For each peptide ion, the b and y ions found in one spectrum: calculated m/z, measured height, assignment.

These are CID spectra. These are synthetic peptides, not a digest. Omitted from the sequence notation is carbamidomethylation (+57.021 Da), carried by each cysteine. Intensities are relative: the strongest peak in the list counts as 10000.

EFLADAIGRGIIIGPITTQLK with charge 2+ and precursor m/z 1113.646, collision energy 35
productMz: 388.255 y: 200 ann: y3
productMz: 489.303 y: 600 ann: y4
productMz: 572.311 y: 200 ann: b11(2+)
productMz: 576.266 y: 200 ann: b5
productMz: 590.351 y: 1200 ann: y5
productMz: 628.854 y: 400 ann: b12(2+)
productMz: 647.304 y: 300 ann: b6
productMz: 733.956 y: 200 ann: y14(2+)
productMz: 760.388 y: 200 ann: b7
productMz: 790.498 y: 300 ann: y15(2+)
productMz: 800.488 y: 1200 ann: y7
productMz: 817.409 y: 400 ann: b8
productMz: 826.017 y: 6201 ann: y16(2+)
productMz: 857.509 y: 6099 ann: y8
productMz: 869.499 y: 100 ann: b17(2+)
productMz: 883.530 y: 600 ann: y17(2+)
productMz: 919.049 y: 800 ann: y18(2+)
productMz: 920.022 y: 400 ann: b18(2+)
productMz: 970.593 y: 3000 ann: y9
productMz: 973.510 y: 1200 ann: b9
productMz: 975.591 y: 700 ann: y19(2+)
productMz: 1030.532 y: 400 ann: b10
productMz: 1040.594 y: 500 ann: b20(2+)
productMz: 1049.125 y: 1300 ann: y20(2+)
productMz: 1083.677 y: 2700 ann: y10
productMz: 1143.616 y: 2900 ann: b11
productMz: 1196.761 y: 200 ann: y11
productMz: 1253.783 y: 1000 ann: y12
productMz: 1256.700 y: 4600 ann: b12
productMz: 1369.784 y: 10000 ann: b13
productMz: 1409.884 y: 500 ann: y13
productMz: 1426.805 y: 2000 ann: b14
productMz: 1466.905 y: 1500 ann: y14
productMz: 1523.858 y: 100 ann: b15
productMz: 1579.989 y: 300 ann: y15
productMz: 1636.942 y: 2100 ann: b16
productMz: 1651.026 y: 300 ann: y16
productMz: 1737.990 y: 600 ann: b17
productMz: 1766.053 y: 200 ann: y17
productMz: 1839.037 y: 600 ann: b18
productMz: 1967.096 y: 400 ann: b19

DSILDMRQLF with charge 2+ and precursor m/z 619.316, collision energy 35
productMz: 279.170 y: 300 ann: y2
productMz: 316.150 y: 600 ann: b3
productMz: 407.229 y: 200 ann: y3
productMz: 429.234 y: 800 ann: b4
productMz: 461.744 y: 200 ann: y7(2+)
productMz: 480.234 y: 1899 ann: b8(2+)
productMz: 518.286 y: 900 ann: y8(2+)
productMz: 536.776 y: 10000 ann: b9(2+)
productMz: 544.261 y: 600 ann: b5
productMz: 561.802 y: 200 ann: y9(2+)
productMz: 563.330 y: 900 ann: y4
productMz: 675.302 y: 400 ann: b6
productMz: 694.370 y: 900 ann: y5
productMz: 809.397 y: 2100 ann: y6
productMz: 831.403 y: 700 ann: b7
productMz: 922.482 y: 1400 ann: y7
productMz: 959.461 y: 1899 ann: b8
productMz: 1072.546 y: 2100 ann: b9

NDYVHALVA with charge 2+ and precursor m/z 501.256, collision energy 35
productMz: 189.123 y: 1000 ann: y2
productMz: 230.077 y: 400 ann: b2
productMz: 373.245 y: 200 ann: y4
productMz: 386.721 y: 300 ann: y7(2+)
productMz: 393.140 y: 300 ann: b3
productMz: 407.198 y: 800 ann: b7(2+)
productMz: 444.235 y: 900 ann: y8(2+)
productMz: 456.732 y: 10000 ann: b8(2+)
productMz: 492.209 y: 5098 ann: b4
productMz: 609.372 y: 400 ann: y6
productMz: 629.268 y: 100 ann: b5
productMz: 700.305 y: 300 ann: b6
productMz: 772.435 y: 700 ann: y7
productMz: 813.389 y: 2300 ann: b7
productMz: 887.462 y: 100 ann: y8
productMz: 912.457 y: 800 ann: b8

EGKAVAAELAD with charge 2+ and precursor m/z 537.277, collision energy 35
productMz: 187.071 y: 200 ann: b2
productMz: 205.082 y: 1400 ann: y2
productMz: 314.177 y: 300 ann: b7(2+)
productMz: 315.166 y: 200 ann: b3
productMz: 318.166 y: 600 ann: y3
productMz: 378.698 y: 200 ann: b8(2+)
productMz: 386.203 y: 500 ann: b4
productMz: 435.240 y: 3701 ann: b9(2+)
productMz: 444.245 y: 400 ann: y9(2+)
productMz: 447.209 y: 1899 ann: y4
productMz: 470.759 y: 10000 ann: b10(2+)
productMz: 472.756 y: 300 ann: y10(2+)
productMz: 485.272 y: 1600 ann: b5
productMz: 518.246 y: 1100 ann: y5
productMz: 556.309 y: 700 ann: b6
productMz: 589.283 y: 1000 ann: y6
productMz: 627.346 y: 1100 ann: b7
productMz: 688.351 y: 200 ann: y7
productMz: 756.389 y: 1300 ann: b8
productMz: 759.388 y: 100 ann: y8
productMz: 869.473 y: 3401 ann: b9
productMz: 887.483 y: 200 ann: y9
productMz: 940.510 y: 500 ann: b10

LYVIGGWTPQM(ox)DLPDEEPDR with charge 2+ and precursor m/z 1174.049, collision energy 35
productMz: 376.223 y: 300 ann: b3
productMz: 387.199 y: 1100 ann: y3
productMz: 489.307 y: 300 ann: b4
productMz: 516.241 y: 900 ann: y4
productMz: 546.329 y: 100 ann: b5
productMz: 603.350 y: 200 ann: b6
productMz: 645.284 y: 1000 ann: y5
productMz: 729.314 y: 700 ann: y12(2+)
productMz: 760.311 y: 400 ann: y6
productMz: 779.838 y: 200 ann: y13(2+)
productMz: 789.429 y: 1200 ann: b7
productMz: 857.364 y: 8301 ann: y7
productMz: 872.878 y: 1899 ann: y14(2+)
productMz: 890.477 y: 2000 ann: b8
productMz: 901.388 y: 200 ann: y15(2+)
productMz: 929.899 y: 700 ann: y16(2+)
productMz: 970.448 y: 2000 ann: y8
productMz: 986.441 y: 2700 ann: y17(2+)
productMz: 987.530 y: 400 ann: b9
productMz: 1035.975 y: 1000 ann: y18(2+)
productMz: 1085.475 y: 1200 ann: y9
productMz: 1115.588 y: 700 ann: b10
productMz: 1117.507 y: 200 ann: y19(2+)
productMz: 1232.510 y: 700 ann: y10
productMz: 1262.624 y: 300 ann: b11
productMz: 1360.568 y: 400 ann: y11
productMz: 1377.651 y: 800 ann: b12
productMz: 1457.621 y: 10000 ann: y12
productMz: 1490.735 y: 3301 ann: b13
productMz: 1558.669 y: 4500 ann: y13
productMz: 1702.815 y: 400 ann: b15
productMz: 1744.748 y: 600 ann: y14
productMz: 1801.770 y: 800 ann: y15
productMz: 1831.857 y: 600 ann: b16
productMz: 1858.791 y: 1000 ann: y16
productMz: 1960.900 y: 900 ann: b17

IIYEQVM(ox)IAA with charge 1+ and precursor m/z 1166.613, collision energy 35
productMz: 421.212 y: 200 ann: y4
productMz: 520.280 y: 200 ann: y5
productMz: 647.340 y: 300 ann: b5
productMz: 648.339 y: 100 ann: y6
productMz: 746.408 y: 1200 ann: b6
productMz: 777.381 y: 100 ann: y7
productMz: 893.444 y: 3301 ann: b7
productMz: 940.444 y: 300 ann: y8
productMz: 1006.528 y: 9399 ann: b8
productMz: 1077.565 y: 10000 ann: b9

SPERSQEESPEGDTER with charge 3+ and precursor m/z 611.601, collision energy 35
productMz: 314.135 y: 200 ann: b3
productMz: 343.167 y: 100 ann: b6(2+)
productMz: 402.180 y: 10000 ann: y7(2+)
productMz: 405.209 y: 500 ann: y3
productMz: 407.688 y: 900 ann: b7(2+)
productMz: 445.696 y: 2700 ann: y8(2+)
productMz: 470.236 y: 300 ann: b4
productMz: 472.209 y: 1700 ann: b8(2+)
productMz: 510.217 y: 100 ann: y9(2+)
productMz: 515.725 y: 3601 ann: b9(2+)
productMz: 520.236 y: 400 ann: y4
productMz: 557.268 y: 300 ann: b5
productMz: 564.252 y: 500 ann: b10(2+)
productMz: 574.739 y: 200 ann: y10(2+)
productMz: 577.258 y: 3000 ann: y5
productMz: 628.773 y: 1000 ann: b11(2+)
productMz: 657.284 y: 300 ann: b12(2+)
productMz: 682.284 y: 100 ann: y12(2+)
productMz: 685.326 y: 700 ann: b6
productMz: 706.300 y: 1801 ann: y6
productMz: 714.797 y: 300 ann: b13(2+)
productMz: 760.335 y: 300 ann: y13(2+)
productMz: 803.353 y: 6899 ann: y7
productMz: 814.369 y: 700 ann: b7
productMz: 824.856 y: 500 ann: y14(2+)
productMz: 890.385 y: 1801 ann: y8
productMz: 943.412 y: 1500 ann: b8
productMz: 1019.428 y: 200 ann: y9
productMz: 1030.444 y: 3601 ann: b9
productMz: 1148.470 y: 100 ann: y10

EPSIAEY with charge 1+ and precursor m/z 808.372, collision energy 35
productMz: 311.124 y: 294 ann: y2
productMz: 314.135 y: 441 ann: b3
productMz: 382.161 y: 1030 ann: y3
productMz: 427.219 y: 883 ann: b4
productMz: 495.245 y: 588 ann: y4
productMz: 498.256 y: 2206 ann: b5
productMz: 582.277 y: 1471 ann: y5
productMz: 627.298 y: 10000 ann: b6

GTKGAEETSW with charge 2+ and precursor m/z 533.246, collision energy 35
productMz: 159.076 y: 200 ann: b2
productMz: 205.097 y: 5000 ann: y1
productMz: 287.171 y: 200 ann: b3
productMz: 292.129 y: 3799 ann: y2
productMz: 344.193 y: 200 ann: b4
productMz: 387.685 y: 200 ann: b8(2+)
productMz: 393.177 y: 2000 ann: y3
productMz: 415.230 y: 2000 ann: b5
productMz: 431.201 y: 300 ann: b9(2+)
productMz: 454.211 y: 200 ann: y8(2+)
productMz: 504.735 y: 200 ann: y9(2+)
productMz: 522.219 y: 1700 ann: y4
productMz: 544.273 y: 2100 ann: b6
productMz: 651.262 y: 1300 ann: y5
productMz: 673.315 y: 2800 ann: b7
productMz: 774.363 y: 3899 ann: b8
productMz: 779.321 y: 1000 ann: y7
productMz: 861.395 y: 10000 ann: b9
productMz: 907.416 y: 700 ann: y8

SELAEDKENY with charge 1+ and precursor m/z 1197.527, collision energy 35
productMz: 401.203 y: 400 ann: b4
productMz: 425.167 y: 200 ann: y3
productMz: 530.246 y: 700 ann: b5
productMz: 553.262 y: 2400 ann: y4
productMz: 645.273 y: 1700 ann: b6
productMz: 668.289 y: 3301 ann: y5
productMz: 773.368 y: 1500 ann: b7
productMz: 797.331 y: 1700 ann: y6
productMz: 868.368 y: 1899 ann: y7
productMz: 902.410 y: 10000 ann: b8
productMz: 981.452 y: 3799 ann: y8
productMz: 1016.453 y: 7900 ann: b9

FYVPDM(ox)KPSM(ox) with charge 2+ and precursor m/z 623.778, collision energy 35
productMz: 311.139 y: 4800 ann: b2
productMz: 350.138 y: 200 ann: y3
productMz: 410.207 y: 2500 ann: b3
productMz: 419.178 y: 2000 ann: y7(2+)
productMz: 468.712 y: 3101 ann: y8(2+)
productMz: 478.233 y: 200 ann: y4
productMz: 541.255 y: 300 ann: b9(2+)
productMz: 550.244 y: 200 ann: y9(2+)
productMz: 740.295 y: 100 ann: y6
productMz: 837.348 y: 10000 ann: y7
productMz: 936.417 y: 1100 ann: y8